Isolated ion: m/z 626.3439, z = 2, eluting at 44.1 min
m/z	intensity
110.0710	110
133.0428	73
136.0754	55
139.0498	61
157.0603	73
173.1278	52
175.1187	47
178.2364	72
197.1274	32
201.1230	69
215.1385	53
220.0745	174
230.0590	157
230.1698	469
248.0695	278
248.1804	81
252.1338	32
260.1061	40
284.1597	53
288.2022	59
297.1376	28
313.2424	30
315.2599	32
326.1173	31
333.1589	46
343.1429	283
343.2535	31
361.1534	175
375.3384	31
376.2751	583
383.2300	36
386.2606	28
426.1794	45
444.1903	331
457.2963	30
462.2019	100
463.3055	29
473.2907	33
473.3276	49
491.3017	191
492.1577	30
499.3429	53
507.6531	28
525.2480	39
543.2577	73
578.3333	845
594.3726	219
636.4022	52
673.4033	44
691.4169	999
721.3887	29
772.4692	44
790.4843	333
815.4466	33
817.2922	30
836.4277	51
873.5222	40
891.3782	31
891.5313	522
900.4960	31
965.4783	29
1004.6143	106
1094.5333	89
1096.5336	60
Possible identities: {"C[Carbamidomethyl]SITVISDK[TMT6plex]": 0.99}
Mods: carbamidomethylation on C1 and a TMT 6/10/11-plex tag on K9; Mass error: -0.9 ppm; Matched intensity: 76%; Bonds covered: 7 of 8; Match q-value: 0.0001; Order not shown by the fragments: C1-S2
Interpreted peaks:
110.0710	110	?
133.0428	73	a1
136.0754	55	?
139.0498	61	?
157.0603	73	?
173.1278	52	int. SI-CO
175.1187	47	?
178.2364	72	?
197.1274	32	int. IT-H2O
201.1230	69	int. SI
215.1385	53	int. IT
220.0745	174	a2
230.0590	157	b2-H2O
230.1698	469	intact tag
248.0695	278	b2
248.1804	81	?
252.1338	32	?
260.1061	40	?
284.1597	53	?
288.2022	59	?
297.1376	28	?
313.2424	30	?
315.2599	32	?
326.1173	31	?
333.1589	46	a3
343.1429	283	b3-H2O
343.2535	31	?
361.1534	175	b3
375.3384	31	?
376.2751	583	y1
383.2300	36	?
386.2606	28	?
426.1794	45	?
444.1903	331	b4-H2O
457.2963	30	?
462.2019	100	b4
463.3055	29	?
473.2907	33	y2-H2O
473.3276	49	?
491.3017	191	y2
492.1577	30	?
499.3429	53	?
507.6531	28	?
525.2480	39	?
543.2577	73	b5-H2O
578.3333	845	y3
594.3726	219	?
636.4022	52	?
673.4033	44	y4-H2O
691.4169	999	y4
721.3887	29	?
772.4692	44	y5-H2O
790.4843	333	y5
815.4466	33	?
817.2922	30	?
836.4277	51	?
873.5222	40	y6-H2O
891.3782	31	?
891.5313	522	y6
900.4960	31	?
965.4783	29	?
1004.6143	106	y7
1094.5333	89	?
1096.5336	60	?

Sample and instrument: The sample comes from Felis catus. Recorded for this sample: material: kidney cortex. Digestion was done with trypsin. Instrument for these spectra: Orbitrap Fusion Lumos.